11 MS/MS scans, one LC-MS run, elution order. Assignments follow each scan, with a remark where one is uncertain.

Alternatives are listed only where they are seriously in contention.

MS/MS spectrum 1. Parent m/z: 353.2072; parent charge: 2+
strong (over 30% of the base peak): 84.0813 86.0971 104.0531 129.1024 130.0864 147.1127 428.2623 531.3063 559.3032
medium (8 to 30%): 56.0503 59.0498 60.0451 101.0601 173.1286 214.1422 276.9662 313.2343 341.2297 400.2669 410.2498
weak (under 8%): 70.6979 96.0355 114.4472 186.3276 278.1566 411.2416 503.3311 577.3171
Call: not identified

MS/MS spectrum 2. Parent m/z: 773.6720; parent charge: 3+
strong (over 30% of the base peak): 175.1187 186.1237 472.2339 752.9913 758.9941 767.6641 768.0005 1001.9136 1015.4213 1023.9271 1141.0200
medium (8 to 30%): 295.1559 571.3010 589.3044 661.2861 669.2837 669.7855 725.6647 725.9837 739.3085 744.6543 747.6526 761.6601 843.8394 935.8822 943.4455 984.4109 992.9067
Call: unknown

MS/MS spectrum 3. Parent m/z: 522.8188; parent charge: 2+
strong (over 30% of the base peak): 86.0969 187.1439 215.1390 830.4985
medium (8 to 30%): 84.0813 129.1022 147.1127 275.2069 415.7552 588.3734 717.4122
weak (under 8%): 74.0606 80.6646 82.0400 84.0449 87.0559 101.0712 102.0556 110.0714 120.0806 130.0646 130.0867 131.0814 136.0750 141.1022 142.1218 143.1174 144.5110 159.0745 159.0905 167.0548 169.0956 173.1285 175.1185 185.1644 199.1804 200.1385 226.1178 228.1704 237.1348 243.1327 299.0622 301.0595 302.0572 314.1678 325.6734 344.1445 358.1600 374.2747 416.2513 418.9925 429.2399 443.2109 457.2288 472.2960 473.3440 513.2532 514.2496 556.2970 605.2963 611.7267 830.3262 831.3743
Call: TIIEDVVKK
Chance of being right: 99%
Precursor mass error: +0.4 ppm
Matched intensity: 76%
Bond coverage: 8 of 8
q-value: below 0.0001
Assigned peaks: a1 74.0606 | immonium E-H2O 84.0449 | immonium K-NH3 84.0813 | immonium L/I 86.0969 | immonium E 102.0556 | y1-H2O 129.1022 | y1-NH3 130.0867 | y1 147.1127 | a2 187.1439 | b2 215.1390 | internal-VK 228.1704 | internal-IE 243.1327 | y2 275.2069 | internal-EDV 344.1445 | internal-IED 358.1600 | y3 374.2747 | y7²⁺ 415.7552 | internal-EDVV 443.2109 | internal-IEDV 457.2288 | y8²⁺ 472.2960 | y4 473.3440 | y5 588.3734 | y6 717.4122 | y7 830.4985

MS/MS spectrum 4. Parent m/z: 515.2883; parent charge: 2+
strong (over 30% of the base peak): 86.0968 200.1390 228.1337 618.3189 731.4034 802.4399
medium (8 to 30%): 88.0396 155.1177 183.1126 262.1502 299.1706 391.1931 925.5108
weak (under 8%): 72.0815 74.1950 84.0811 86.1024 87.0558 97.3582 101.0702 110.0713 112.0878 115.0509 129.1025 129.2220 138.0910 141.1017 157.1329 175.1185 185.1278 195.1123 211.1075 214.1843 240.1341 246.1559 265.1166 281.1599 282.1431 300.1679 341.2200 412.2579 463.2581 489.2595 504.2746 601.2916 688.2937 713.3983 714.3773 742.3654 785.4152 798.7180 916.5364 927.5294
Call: NLALNIESR
Chance of being right: 99%
Precursor mass error: +0.6 ppm
Matched intensity: 82%
Bond coverage: 7 of 8
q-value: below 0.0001
Assigned peaks: immonium L/I 86.0968 | a1 87.0558 | immonium R-NH3 112.0878 | internal-LA-CO 157.1329 | y1 175.1185 | internal-LA 185.1278 | a2 200.1390 | b2-NH3 211.1075 | b2 228.1337 | y2 262.1502 | b3-H2O 281.1599 | b3-NH3 282.1431 | b3 299.1706 | internal-LNI 341.2200 | y3 391.1931 | b4 412.2579 | y4 504.2746 | y5-NH3 601.2916 | y5 618.3189 | y6-H2O 713.3983 | y6-NH3 714.3773 | y6 731.4034 | y7-NH3 785.4152 | y7 802.4399

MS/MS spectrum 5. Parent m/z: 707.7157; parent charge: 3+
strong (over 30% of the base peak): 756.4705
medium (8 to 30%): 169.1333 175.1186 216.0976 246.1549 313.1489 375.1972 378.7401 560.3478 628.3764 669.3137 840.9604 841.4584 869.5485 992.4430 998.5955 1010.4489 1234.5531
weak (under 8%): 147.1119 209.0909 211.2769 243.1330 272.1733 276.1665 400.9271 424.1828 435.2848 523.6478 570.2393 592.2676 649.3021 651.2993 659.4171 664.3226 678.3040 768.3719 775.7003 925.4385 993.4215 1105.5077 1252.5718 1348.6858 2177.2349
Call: QPSQPASAAGDIEIPVTGVRK
Chance of being right: 90%
Precursor mass error: +1.3 ppm
Matched intensity: 66%
Bond coverage: 9 of 20
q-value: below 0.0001
Assigned peaks: y1 147.1119 | b2-NH3 209.0909 | internal-SQ 216.0976 | internal-IE 243.1330 | b3 313.1489 | y7²⁺ 378.7401 | b4-NH3 424.1828 | y8²⁺ 435.2848 | y5 560.3478 | b6-NH3 592.2676 | y6 659.4171 | y7 756.4705 | y17²⁺ 840.9604 | y17²⁺ M+1 841.4584 | y8 869.5485 | b11-H2O 992.4430 | b11-NH3 993.4215 | y9 998.5955 | b11 1010.4489 | b13-H2O 1234.5531 | b13 1252.5718

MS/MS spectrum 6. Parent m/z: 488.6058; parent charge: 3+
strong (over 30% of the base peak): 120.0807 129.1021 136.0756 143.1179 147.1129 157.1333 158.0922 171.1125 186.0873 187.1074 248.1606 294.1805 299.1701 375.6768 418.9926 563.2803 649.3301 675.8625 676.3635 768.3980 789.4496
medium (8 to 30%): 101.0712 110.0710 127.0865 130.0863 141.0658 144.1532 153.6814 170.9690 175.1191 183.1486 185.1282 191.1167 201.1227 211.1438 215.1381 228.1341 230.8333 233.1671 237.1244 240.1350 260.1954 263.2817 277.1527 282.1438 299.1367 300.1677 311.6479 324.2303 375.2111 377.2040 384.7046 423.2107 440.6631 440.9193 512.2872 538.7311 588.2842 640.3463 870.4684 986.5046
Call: LAERPSNIAFAFK
Chance of being right: 99%
Precursor mass error: +1.6 ppm
Matched intensity: 34%
Bond coverage: 6 of 12
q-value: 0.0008
Assigned peaks: immonium F 120.0807 | y1-H2O 129.1021 | y1-NH3 130.0863 | y1 147.1129 | a2 157.1333 | b2 185.1282 | y2-NH3 277.1527 | y2 294.1805 | internal-PSN 299.1367 | internal-NIA 299.1701 | b7²⁺ 384.7046 | y4 512.2872 | y11²⁺ 640.3463 | y12²⁺ 675.8625 | b7 768.3980

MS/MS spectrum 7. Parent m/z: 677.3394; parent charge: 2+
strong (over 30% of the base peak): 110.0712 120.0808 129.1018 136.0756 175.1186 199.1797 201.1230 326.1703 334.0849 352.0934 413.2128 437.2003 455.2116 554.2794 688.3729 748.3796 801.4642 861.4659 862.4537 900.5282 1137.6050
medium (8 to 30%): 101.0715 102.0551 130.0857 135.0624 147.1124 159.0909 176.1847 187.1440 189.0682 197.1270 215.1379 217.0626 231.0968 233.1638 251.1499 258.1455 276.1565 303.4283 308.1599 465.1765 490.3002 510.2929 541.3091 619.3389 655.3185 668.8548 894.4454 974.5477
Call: unknown

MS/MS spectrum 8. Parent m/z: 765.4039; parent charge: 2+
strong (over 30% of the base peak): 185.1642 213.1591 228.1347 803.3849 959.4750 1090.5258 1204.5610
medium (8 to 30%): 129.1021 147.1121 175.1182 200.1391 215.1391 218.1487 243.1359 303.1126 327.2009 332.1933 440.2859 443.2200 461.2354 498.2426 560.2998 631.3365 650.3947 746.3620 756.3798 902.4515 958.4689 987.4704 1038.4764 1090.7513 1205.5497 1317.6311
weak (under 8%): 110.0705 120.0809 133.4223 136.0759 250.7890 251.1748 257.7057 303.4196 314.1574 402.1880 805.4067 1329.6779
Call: no reliable match

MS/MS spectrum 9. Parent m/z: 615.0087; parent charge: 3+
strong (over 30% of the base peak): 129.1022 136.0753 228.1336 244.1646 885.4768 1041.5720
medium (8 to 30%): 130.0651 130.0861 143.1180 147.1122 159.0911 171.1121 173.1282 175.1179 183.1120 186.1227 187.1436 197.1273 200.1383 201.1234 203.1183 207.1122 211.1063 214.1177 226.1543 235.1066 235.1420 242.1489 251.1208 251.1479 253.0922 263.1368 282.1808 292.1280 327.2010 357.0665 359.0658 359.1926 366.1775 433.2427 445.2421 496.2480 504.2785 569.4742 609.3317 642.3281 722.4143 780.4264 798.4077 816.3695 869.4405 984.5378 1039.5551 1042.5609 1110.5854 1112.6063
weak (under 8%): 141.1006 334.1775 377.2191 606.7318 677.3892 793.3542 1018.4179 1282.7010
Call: LNVYAGLAGVYIIHDPK
Chance of being right: 99%
Precursor mass error: +0.2 ppm
Matched intensity: 66%
Bond coverage: 13 of 16
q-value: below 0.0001
Assigned peaks: y1-H2O 129.1022 | y1-NH3 130.0861 | immonium Y 136.0753 | internal-GL-CO 143.1180 | y1 147.1122 | internal-GL 171.1121 | internal-NV-CO 186.1227 | a2 200.1383 | internal-YA-CO 207.1122 | b2-NH3 211.1063 | internal-NV 214.1177 | y2-H2O 226.1543 | b2 228.1336 | internal-YA 235.1066 | internal-VY-CO 235.1420 | internal-AGL 242.1489 | y2 244.1646 | internal-IH 251.1479 | internal-HD 253.0922 | internal-VY 263.1368 | internal-YAG 292.1280 | b3 327.2010 | internal-VYA 334.1775 | y3 359.1926 | internal-IHD 366.1775 | internal-GVYI 433.2427 | y4 496.2480 | y5 609.3317 | y6 722.4143 | y7 885.4768 | y8 984.5378 | y9 1041.5720 | y10 1112.6063 | y12 1282.7010

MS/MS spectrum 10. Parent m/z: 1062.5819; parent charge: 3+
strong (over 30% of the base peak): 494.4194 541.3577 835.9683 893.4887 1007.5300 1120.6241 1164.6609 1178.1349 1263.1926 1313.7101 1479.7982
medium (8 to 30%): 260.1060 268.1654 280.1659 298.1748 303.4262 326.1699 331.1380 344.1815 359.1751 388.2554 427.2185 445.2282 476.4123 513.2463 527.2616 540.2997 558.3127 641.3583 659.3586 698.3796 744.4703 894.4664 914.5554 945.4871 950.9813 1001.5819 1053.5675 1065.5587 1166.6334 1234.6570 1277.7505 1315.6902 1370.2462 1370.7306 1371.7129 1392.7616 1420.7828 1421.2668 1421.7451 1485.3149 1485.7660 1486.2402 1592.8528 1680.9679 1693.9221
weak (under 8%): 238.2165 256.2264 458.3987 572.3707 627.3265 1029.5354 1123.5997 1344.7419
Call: unknown
Some peaks fit a peptide that may have been co-isolated: TLETLTGIDLIIDDTPEAVILSGFDPIRR (3+), giving b3 344.1815 | b4 445.2282 | y4 541.3577 | b5 558.3127 | b6 659.3586

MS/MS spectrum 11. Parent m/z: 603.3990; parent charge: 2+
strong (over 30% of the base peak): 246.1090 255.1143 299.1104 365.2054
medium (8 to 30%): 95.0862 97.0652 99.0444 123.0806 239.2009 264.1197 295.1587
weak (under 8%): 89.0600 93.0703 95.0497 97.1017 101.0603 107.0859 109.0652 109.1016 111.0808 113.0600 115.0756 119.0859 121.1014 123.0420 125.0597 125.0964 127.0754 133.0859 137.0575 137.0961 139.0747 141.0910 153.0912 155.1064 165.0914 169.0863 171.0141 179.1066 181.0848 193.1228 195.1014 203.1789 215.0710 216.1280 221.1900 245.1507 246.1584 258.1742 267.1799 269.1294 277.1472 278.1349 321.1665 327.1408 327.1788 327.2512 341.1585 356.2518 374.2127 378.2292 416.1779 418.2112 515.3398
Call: unidentified

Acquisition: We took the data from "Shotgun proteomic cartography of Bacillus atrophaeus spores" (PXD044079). Taxon: Bacillus atrophaeus ATCC 9372. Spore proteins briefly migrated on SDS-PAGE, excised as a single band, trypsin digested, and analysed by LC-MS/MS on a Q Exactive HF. The protein sample was treated with trypsin for digestion. Mass spectrometer used: Q Exactive HF.